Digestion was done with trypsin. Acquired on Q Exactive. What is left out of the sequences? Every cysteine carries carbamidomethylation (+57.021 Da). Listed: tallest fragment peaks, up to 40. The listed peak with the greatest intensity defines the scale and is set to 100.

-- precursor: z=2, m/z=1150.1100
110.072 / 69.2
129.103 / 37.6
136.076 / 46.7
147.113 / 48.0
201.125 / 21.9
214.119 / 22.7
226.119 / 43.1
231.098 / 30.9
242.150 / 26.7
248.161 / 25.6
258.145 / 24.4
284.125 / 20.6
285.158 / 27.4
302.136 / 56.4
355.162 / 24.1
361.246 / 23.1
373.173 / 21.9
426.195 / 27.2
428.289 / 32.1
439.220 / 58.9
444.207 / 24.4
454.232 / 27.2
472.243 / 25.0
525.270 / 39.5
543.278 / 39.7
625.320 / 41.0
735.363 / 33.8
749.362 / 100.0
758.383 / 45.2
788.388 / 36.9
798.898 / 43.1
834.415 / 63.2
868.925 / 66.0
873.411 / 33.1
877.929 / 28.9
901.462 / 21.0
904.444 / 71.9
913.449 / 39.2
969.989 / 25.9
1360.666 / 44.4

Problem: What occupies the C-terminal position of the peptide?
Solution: Lysine (K).

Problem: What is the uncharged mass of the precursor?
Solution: 2298.205 Da, which is the difference m/z − 1.00728 multiplied by 2.

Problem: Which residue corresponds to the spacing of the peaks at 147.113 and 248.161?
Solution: The difference is 101.048, which corresponds to threonine (T), residue mass 101.048.

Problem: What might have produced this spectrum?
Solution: FRLPEDDMVSGLHVASAILTK
Assignment confidence: 99%

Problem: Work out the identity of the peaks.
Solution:
110.072 → imm H
129.103 → y1-H2O
147.113 → y1
248.161 → y2
258.145 → int(SGL)
361.246 → y3
749.362 → b13^2
758.383 → b6
798.898 → b14^2
834.415 → b15^2
868.925 → b16-H2O^2
873.411 → b7
877.929 → b16^2
904.444 → b17-H2O^2
913.449 → b17^2
969.989 → b18^2
1360.666 → b12

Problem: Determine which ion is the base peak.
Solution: That's b13^2 at m/z 749.362, in other words the first 13 residues (FRLPEDDMVSGLH), charge 2+.

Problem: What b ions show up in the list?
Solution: b6, b7, b12, b13, b14, b15, b16, b17 and b18.